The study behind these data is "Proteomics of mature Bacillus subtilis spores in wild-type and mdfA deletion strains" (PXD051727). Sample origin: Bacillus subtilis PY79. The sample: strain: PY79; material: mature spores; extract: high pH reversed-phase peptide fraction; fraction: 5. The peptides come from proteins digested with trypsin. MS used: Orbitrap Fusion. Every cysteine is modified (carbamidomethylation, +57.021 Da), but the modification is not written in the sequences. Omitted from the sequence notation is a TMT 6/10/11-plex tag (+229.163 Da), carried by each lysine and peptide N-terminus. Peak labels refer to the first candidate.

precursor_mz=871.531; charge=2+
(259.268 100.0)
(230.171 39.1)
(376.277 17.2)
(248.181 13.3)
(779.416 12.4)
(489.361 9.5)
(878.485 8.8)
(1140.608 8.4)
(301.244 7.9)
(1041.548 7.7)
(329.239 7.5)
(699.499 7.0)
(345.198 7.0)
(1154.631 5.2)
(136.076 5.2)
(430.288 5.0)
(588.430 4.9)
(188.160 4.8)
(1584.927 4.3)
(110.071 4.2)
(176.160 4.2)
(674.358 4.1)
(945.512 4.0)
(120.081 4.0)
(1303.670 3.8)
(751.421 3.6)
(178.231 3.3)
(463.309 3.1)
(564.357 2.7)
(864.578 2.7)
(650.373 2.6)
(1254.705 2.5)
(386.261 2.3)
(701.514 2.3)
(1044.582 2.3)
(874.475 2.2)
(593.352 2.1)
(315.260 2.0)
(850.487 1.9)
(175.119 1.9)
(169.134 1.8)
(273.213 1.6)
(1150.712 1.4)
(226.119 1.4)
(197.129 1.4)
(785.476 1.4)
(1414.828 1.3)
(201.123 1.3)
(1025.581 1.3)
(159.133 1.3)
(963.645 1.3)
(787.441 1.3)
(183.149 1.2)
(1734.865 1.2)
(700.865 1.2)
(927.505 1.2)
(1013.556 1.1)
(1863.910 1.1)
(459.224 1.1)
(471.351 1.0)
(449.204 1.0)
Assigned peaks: imm Y 136.076 | intact tag 230.171 | a1 301.244 | b1 329.239 | y1 376.277 | b2 430.288 | int. YGEV 449.204 | y2-H2O 471.351 | y2 489.361 | y3 588.430 | b3 593.352 | b4 650.373 | y4 701.514 | a5 751.421 | b5 779.416 | a6 850.487 | y5 864.578 | b6 878.485 | y6 963.645 | a7 1013.556 | b7 1041.548 | b8 1154.631
Peptide: VTYGEVYLVLK (prob. 0.99)
Modifications: only the fixed ones
Elemental formula: C78[13C]8H138N14[15N]2O21
Monoisotopic mass: 1741.0432 Da
Explained intensity: 41%
Bonds covered: 10 of 10
Protein's organism: Bacillus subtilis
Neutral mass: 1741.047 Da
Stretches of unproven order: none